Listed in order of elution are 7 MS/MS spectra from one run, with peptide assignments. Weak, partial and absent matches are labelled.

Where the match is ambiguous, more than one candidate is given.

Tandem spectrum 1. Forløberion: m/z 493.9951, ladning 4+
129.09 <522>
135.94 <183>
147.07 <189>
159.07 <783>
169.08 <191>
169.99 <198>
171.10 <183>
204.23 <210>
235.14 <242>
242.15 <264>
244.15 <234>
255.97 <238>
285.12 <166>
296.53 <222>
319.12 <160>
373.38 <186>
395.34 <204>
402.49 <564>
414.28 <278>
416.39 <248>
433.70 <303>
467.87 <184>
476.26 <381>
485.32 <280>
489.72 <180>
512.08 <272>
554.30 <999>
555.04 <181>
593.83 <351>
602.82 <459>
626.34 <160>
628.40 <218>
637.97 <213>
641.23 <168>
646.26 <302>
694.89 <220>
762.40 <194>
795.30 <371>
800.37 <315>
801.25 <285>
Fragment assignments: y11+++ at 402.49, y12++ at 646.26, y13++ at 694.89, y16++ at 795.30, b3+ at 242.15, b11++ at 433.70, y10++ or b14++ at 554.30, b15-H2O++ or y11-H2O++ at 593.83, y11++ or b15++ at 602.82, prec-H2O++++ at 489.72
Interpretation: VAAAAGSGPSPPGSPGHDRER (prob. 90%)
Backbone bonds with an ion: 6 of 20 | Observed mass: 1971.951 Da | Order not fixed by the main ion series: V1-A3, G6-G8, P12-R21

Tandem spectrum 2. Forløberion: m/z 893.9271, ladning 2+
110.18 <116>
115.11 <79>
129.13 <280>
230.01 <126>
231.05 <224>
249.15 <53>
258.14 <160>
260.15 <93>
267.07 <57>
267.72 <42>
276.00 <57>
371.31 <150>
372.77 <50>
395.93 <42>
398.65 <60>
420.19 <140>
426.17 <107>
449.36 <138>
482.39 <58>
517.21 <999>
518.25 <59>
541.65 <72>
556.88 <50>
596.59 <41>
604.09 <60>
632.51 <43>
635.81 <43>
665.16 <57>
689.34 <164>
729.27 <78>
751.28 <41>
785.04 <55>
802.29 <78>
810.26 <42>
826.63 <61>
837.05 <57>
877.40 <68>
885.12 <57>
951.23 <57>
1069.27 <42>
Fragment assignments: y2+ at 260.15, y3+ at 420.19, y4+ at 517.21, y6+ at 689.34, y7+ at 802.29, y12++ at 729.27, y14++ at 837.05, y1-H2O+ at 129.13, prec-H2O++ at 885.12, immonium H at 110.18, y4+ M+1 at 518.25
Interpretation: NSKHEELM(ox)LGDPC(cam)LK (prob. 99%)
Backbone bonds with an ion: 7 of 14 | Observed mass: 1785.840 Da | Order not fixed by the main ion series: S2-K3, H4-M8, G10-D11, L14-K15

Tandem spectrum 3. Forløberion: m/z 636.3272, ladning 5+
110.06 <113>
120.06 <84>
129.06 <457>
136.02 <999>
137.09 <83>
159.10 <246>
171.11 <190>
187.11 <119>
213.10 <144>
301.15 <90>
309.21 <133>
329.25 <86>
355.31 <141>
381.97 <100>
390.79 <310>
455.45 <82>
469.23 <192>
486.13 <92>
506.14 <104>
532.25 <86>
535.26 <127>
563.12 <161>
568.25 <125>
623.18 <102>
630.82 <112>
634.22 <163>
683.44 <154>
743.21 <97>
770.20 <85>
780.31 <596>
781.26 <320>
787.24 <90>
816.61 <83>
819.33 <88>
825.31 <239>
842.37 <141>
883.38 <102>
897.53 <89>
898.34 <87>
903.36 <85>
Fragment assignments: y3+ at 355.31, y4+ at 469.23, y5+ at 568.25, y6+ at 683.44, y7+ at 780.31, y7++ at 390.79, b2+ at 171.11, b8+ at 770.20, y1-H2O+ at 129.06, immonium H at 110.06, immonium Y at 136.02, immonium W at 159.10, y7+ M+1 at 781.26
Interpretation: LGVTANDVKNVIIWGNHSSTQYPDVNHAK (prob. 90%)
Backbone bonds with an ion: 7 of 28 | Observed mass: 3176.600 Da | Order not fixed by the main ion series: L1-G2, V3-V8, K9-Y22, H27-K29

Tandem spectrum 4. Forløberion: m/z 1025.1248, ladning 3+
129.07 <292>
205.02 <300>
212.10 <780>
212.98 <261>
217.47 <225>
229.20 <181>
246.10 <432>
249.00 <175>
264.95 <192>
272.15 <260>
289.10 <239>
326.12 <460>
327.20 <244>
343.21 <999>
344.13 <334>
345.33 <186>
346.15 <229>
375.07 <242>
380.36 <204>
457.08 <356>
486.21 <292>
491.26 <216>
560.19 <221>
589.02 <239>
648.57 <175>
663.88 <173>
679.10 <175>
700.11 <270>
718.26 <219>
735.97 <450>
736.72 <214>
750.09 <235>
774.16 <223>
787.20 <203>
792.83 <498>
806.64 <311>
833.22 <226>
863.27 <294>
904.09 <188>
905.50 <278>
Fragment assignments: y2+ at 246.10, y3+ at 343.21, y4+ at 457.08, b5+ at 589.02, b6+ at 718.26, b7+ at 833.22, b8+ at 904.09, b10++ at 560.19, b13++ at 750.09, b14++ at 806.64, b15++ at 863.27, y3-NH3+ at 326.12, b6-H2O+ at 700.11
Interpretation: KSEDEEDASKDTYIIEC(cam)QGIGM(ox)TNPNL (prob. 90%)
Backbone bonds with an ion: 11 of 26 | Observed mass: 3072.353 Da | Order not fixed by the main ion series: K1-E5, S9-K10, D11-Y13, E16-T23, N26-L27

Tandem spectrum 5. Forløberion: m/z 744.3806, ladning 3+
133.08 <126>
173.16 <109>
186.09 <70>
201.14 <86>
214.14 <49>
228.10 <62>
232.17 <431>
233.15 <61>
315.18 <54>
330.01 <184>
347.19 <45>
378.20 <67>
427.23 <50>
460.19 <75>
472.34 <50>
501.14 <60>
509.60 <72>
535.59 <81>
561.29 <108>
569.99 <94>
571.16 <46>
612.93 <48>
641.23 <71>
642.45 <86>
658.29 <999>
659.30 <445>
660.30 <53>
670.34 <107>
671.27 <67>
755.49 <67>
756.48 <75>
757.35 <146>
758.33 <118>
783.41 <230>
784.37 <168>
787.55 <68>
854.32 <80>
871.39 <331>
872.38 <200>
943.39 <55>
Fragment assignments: y2+ at 232.17, y3+ at 347.19, y4+ at 460.19, y5+ at 561.29, y6+ at 658.29, y7+ at 757.35, y8+ at 871.39, b2+ at 201.14, b6+ at 670.34, b7+ at 783.41, b8++ at 472.34, b14++ at 787.55, y2-H2O+ at 214.14, y6-NH3+ at 641.23, y8-NH3+ at 854.32, a2+ at 173.16, a7+ at 755.49, y3-NH3+ or y6++ at 330.01, y6+ M+1 at 659.30, y8+ M+1 at 872.38
Interpretation: ISLREALC(cam)GC(cam)SINVPTLDGR (prob. 50%)
Observed mass: 2230.120 Da

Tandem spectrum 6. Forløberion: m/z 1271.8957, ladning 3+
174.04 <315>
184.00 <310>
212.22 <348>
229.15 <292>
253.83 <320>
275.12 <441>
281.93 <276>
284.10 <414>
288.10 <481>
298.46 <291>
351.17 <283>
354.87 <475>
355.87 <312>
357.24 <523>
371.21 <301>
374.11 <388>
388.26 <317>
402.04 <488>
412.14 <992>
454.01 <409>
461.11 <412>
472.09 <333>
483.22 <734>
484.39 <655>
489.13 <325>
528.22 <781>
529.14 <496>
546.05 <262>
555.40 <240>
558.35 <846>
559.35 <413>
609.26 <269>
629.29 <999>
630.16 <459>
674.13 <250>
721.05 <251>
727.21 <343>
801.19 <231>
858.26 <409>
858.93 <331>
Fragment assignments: y2+ at 275.12, y4+ at 558.35, y5+ at 629.29, b1+ at 174.04, b2+ at 288.10, b3+ at 402.04, b4+ at 489.13, b5+ at 546.05, a3+ at 374.11, y4+ M+1 at 559.35, y5+ M+1 at 630.16
Interpretation: (ac)-MNNSGYSDAGLGLGDETDEMPSTEKDLAEDAPWKK (prob. 90%)
Backbone bonds with an ion: 8 of 34 | Observed mass: 3812.665 Da | Order not fixed by the main ion series: Y6-D30, P32-W33

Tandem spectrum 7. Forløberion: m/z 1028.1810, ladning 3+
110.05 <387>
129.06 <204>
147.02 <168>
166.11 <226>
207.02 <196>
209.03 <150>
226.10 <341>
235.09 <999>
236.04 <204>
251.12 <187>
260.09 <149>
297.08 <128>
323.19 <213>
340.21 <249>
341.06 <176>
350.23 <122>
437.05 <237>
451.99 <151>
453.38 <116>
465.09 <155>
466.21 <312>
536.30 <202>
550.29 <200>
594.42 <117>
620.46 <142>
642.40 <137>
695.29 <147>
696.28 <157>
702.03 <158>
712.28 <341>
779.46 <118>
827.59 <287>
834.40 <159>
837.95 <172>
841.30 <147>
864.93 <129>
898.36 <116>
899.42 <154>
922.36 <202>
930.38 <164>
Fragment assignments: y1+ at 147.02, y2+ at 260.09, y6+ at 712.28, y14++ at 837.95, b4+ at 465.09, b5+ at 536.30, b6+ at 696.28, y1-H2O+ at 129.06, y6-NH3+ at 695.29, y7+ or b7-H2O+ at 841.30, immonium H at 110.05
Interpretation: DDPHAC(cam)YSTVFDKLKHLVDEPQNLIK (prob. 90%)
Backbone bonds with an ion: 7 of 25 | Observed mass: 3081.521 Da | Order not fixed by the main ion series: D1-H4, Y7-D12, K13-E20, P21-L24

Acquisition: The data also support Vero E6 genome annotation and spectral libraries for DIA and PRM assays of viral proteins. Proteins were proteolysed with trypsin. The instrument was Orbitrap Fusion Lumos. Fragments were measured at unit resolution, so match them within 0.5 m/z.